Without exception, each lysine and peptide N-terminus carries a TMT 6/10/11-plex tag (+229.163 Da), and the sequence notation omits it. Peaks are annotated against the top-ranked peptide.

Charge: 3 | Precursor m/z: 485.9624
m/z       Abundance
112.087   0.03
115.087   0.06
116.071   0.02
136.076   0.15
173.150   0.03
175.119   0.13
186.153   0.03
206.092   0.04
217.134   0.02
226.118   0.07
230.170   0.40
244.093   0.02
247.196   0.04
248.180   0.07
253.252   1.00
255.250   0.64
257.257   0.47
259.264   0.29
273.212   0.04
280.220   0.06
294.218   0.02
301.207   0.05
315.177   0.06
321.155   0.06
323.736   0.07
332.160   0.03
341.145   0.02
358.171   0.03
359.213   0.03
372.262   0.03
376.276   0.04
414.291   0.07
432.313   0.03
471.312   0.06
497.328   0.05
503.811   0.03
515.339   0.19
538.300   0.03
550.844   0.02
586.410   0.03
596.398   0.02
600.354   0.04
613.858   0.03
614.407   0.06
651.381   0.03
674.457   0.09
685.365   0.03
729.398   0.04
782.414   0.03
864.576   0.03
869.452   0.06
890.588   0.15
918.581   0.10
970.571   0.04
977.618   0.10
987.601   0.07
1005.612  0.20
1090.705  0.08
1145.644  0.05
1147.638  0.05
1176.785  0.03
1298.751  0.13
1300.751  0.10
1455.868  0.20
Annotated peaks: y1 +R at 175.119, y4 +SLY at 538.300, y5 +F at 685.365, y6 +P at 782.414, y7 +S at 869.452, b1^2 +K at 294.218, b2 +S at 674.457, b4 +PF at 918.581, b5 +S at 1005.612, y2-NH3 at 321.155, b5-H2O at 987.601, b6-H2O^2 at 550.844, a4 at 890.588, a5 at 977.618, prec at 1455.868, imm R-NH3 at 112.087, imm Y at 136.076, whole tag at 230.170
Best match: KSPFSLYR
Match confidence: confident, 99%
Chemical formula: C63[13C]8H112N14[15N]2O16; Calculated mass: 1454.8651 Da; Precursor error: +0.2 ppm; Bond coverage: 6 of 7; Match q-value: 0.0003; Neutral mass: 1454.865 Da

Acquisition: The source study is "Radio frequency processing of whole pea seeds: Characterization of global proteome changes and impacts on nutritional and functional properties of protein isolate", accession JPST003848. Taxon: Lathyrus oleraceus subsp. oleraceus. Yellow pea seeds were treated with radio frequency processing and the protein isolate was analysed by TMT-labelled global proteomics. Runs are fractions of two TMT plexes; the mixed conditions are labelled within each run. Recorded for this sample: material: seed protein isolate. The protease used was trypsin. Acquired on Q Exactive.